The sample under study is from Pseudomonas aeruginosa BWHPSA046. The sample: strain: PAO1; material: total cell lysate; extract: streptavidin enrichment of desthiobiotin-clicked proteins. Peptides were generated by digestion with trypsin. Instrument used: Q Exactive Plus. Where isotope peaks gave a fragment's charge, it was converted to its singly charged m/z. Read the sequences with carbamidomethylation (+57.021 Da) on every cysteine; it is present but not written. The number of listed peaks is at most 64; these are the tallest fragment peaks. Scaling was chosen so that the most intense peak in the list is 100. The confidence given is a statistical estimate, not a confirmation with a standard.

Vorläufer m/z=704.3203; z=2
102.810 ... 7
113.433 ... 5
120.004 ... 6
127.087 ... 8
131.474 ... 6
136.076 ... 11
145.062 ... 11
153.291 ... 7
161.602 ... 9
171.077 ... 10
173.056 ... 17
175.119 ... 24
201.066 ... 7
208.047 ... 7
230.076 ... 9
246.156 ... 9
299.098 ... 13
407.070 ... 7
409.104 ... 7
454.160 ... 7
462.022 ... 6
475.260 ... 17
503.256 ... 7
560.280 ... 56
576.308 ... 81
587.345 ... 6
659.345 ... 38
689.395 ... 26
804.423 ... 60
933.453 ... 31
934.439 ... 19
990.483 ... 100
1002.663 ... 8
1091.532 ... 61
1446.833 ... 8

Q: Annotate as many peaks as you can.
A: [(175.12, "y1 +R"), (475.26, "y4 +SNV"), (576.31, "y5 +T"), (689.40, "y6 +I"), (804.42, "y7 +D"), (933.45, "y8 +E"), (990.48, "y9 +G"), (1091.53, "y10 +T"), (173.06, "b2 +GD"), (230.08, "b3 +G"), (299.10, "b4-H2O"), (145.06, "a2")]

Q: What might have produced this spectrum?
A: GDGSTGEDITSNVR, very strong

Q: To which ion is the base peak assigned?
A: The ion at m/z 990.483 is y9, corresponding to the last 9 residues (GEDITSNVR), charge 1+.

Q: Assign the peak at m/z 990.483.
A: m/z 990.483, ion y9, the last 9 residues (GEDITSNVR), charge 1+.